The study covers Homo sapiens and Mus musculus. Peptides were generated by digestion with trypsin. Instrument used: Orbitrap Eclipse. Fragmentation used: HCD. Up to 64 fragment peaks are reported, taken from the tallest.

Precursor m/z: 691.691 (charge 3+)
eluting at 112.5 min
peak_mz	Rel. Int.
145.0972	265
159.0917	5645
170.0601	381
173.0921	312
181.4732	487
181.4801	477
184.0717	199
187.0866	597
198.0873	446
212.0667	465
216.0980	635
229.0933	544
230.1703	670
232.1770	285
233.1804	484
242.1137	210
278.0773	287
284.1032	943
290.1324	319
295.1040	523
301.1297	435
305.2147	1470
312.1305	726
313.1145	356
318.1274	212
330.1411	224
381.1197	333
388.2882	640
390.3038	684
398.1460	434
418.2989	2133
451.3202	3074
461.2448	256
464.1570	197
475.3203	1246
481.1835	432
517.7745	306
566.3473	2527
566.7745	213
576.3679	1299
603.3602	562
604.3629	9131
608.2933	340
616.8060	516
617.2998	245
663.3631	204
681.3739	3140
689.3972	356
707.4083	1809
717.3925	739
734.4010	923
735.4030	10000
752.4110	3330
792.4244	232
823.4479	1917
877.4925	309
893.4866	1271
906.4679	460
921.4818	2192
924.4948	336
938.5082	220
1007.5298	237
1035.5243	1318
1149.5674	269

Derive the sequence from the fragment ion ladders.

Precursor neutral mass is 2072.051 Da (m/z 691.691, charge state 3+).

y ladder, starting at 19.018 for water plus a proton, read from the C-terminus:
y1 451.3202: +432.3024 = K(+304.21)
y2 566.3473: +115.0271 = D
y3 681.3739: +115.0266 = D
y4 752.4110: +71.0371 = A
y5 823.4479: +71.0369 = A
y6 924.4948: +101.0469 = T
Remainder from the last y ion to MH+: 1148.56 = an open gap

Here is the b series, read from the N-terminus and starting from a proton (1.007):
b1 418.2989: +417.2916 = L/I with the terminal +304.21
b2 475.3203: +57.0214 = G
b3 604.3629: +129.0426 = E
b4 735.4030: +131.0401 = M
b5 921.4818: +186.0788 = W
b6 1035.5243: +114.0425 = N
b7 1149.5674: +114.0431 = N

The matched peptide reads [TMTpro]-LGEMWNNTAADDK[TMTpro] and has a calculated mass of 2072.049 Da. The steps do not tell L from I, so the letters chosen there are not shown by the ladders.

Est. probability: 0.99
Fragment ions:
mz,ion
451.3202,y1
566.3473,y2
681.3739,y3
752.4110,y4
823.4479,y5
924.4948,y6
418.2989,b1
475.3203,b2
604.3629,b3
735.4030,b4
921.4818,b5
1035.5243,b6
1149.5674,b7
663.3631,y3-H2O
734.4010,y4-H2O
717.3925,b4-H2O
390.3038,a1
576.3679,a3
707.4083,a4
893.4866,a5
1007.5298,a6
145.0972,internal TA-CO
173.0921,internal TA
198.0873,internal NT-H2O
216.0980,internal NT
229.0933,internal NN
290.1324,internal MW-CO
301.1297,internal WN
312.1305,internal NNT-H2O
318.1274,internal MW
330.1411,internal NNT
159.0917,W immonium
305.2147,whole tag